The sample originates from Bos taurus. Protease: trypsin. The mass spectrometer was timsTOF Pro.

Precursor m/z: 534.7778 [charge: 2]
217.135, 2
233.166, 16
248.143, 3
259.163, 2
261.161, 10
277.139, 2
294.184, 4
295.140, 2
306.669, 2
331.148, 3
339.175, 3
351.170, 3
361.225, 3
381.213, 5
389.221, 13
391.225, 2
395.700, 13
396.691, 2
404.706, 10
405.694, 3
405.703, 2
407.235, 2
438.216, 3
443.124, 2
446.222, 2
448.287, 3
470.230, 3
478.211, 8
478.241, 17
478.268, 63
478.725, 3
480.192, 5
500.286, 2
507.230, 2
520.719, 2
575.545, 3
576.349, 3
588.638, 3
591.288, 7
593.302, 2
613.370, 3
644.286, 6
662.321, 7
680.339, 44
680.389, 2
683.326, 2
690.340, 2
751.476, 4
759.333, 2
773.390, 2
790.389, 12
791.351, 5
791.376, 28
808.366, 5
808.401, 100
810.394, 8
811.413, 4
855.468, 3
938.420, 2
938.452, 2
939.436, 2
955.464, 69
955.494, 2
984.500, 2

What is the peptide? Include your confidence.
IFQW[Oxidation]PSFK
Confidence in the match: fairly high, 90%

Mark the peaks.
233.166 [a2] | 261.161 [b2] | 294.184 [y2] | 361.225 [a3] | 381.213 [y3] | 389.221 [b3] | 395.700 [y6-H2O++] | 404.706 [y6++] | 478.211 [int(FQW[Oxidation])] | 478.241 [y7++] | 478.268 [y4] | 591.288 [b4] | 662.321 [y5-H2O] | 680.339 [y5] | 790.389 [y6-H2O] | 791.376 [y6-NH3] | 808.401 [y6] | 938.452 [y7-NH3] | 955.464 [y7]